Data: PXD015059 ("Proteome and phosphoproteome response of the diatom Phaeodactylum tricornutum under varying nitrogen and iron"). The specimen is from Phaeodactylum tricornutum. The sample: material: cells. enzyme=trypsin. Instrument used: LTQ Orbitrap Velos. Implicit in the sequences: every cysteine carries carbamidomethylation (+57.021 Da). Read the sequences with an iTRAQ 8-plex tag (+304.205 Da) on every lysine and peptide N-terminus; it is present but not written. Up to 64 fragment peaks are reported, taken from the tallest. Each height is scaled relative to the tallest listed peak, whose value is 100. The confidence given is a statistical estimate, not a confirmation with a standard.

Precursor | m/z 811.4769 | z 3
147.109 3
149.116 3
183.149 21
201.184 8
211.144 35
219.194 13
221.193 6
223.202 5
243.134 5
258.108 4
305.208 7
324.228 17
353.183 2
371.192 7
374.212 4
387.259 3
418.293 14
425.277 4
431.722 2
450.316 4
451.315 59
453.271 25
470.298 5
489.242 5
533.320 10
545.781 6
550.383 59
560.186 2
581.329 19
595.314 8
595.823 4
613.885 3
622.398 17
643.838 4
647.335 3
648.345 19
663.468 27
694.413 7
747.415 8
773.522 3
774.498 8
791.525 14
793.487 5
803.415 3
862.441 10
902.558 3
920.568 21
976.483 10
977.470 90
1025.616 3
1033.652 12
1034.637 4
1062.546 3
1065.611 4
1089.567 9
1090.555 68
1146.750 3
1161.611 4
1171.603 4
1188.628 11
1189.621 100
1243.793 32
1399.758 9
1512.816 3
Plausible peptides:
* IDDVN(+0.98)DIVPLLEQLVK: 0.99
PTMs: deamidation on N5
Formula: C96[13C]14H186N24[15N]2O34
Theoretical neutral mass: 2431.4035 Da
Precursor error: +2.2 ppm
Explained intensity: 82%
Cleavages seen: 14 of 15
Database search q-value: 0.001
Measured neutral mass: 2431.409 Da
Residues whose order the peaks leave open: P9-L10
Peak labels:
147.109 3 unassigned
149.116 3 unassigned
183.149 21 int(PL-CO)
201.184 8 unassigned
211.144 35 int(PL)
219.194 13 unassigned
221.193 6 unassigned
223.202 5 unassigned
243.134 5 int(LE)
258.108 4 int(EQ)
305.208 7 unassigned
324.228 17 int(PLL)
353.183 2 int(LEQ-H2O)
371.192 7 int(LEQ)
374.212 4 unassigned
387.259 3 unassigned
418.293 14 b1
425.277 4 unassigned
431.722 2 unassigned
450.316 4 unassigned
451.315 59 y1
453.271 25 int(PLLE)
470.298 5 unassigned
489.242 5 unassigned
533.320 10 b2
545.781 6 unassigned
550.383 59 y2
560.186 2 unassigned
581.329 19 int(PLLEQ)
595.314 8 unassigned
595.823 4 unassigned
613.885 3 y8-NH3 2+
622.398 17 y8 2+
643.838 4 unassigned
647.335 3 unassigned
648.345 19 b3
663.468 27 y3
694.413 7 int(PLLEQL)
747.415 8 b4
773.522 3 unassigned
774.498 8 y4-NH3
791.525 14 y4
793.487 5 unassigned
803.415 3 unassigned
862.441 10 b5
902.558 3 y5-H2O
920.568 21 y5
976.483 10 unassigned
977.470 90 b6
1025.616 3 unassigned
1033.652 12 y6
1034.637 4 unassigned
1062.546 3 unassigned
1065.611 4 unassigned
1089.567 9 unassigned
1090.555 68 b7
1146.750 3 unassigned
1161.611 4 unassigned
1171.603 4 b8-H2O
1188.628 11 unassigned
1189.621 100 b8
1243.793 32 y8
1399.758 9 b10
1512.816 3 unassigned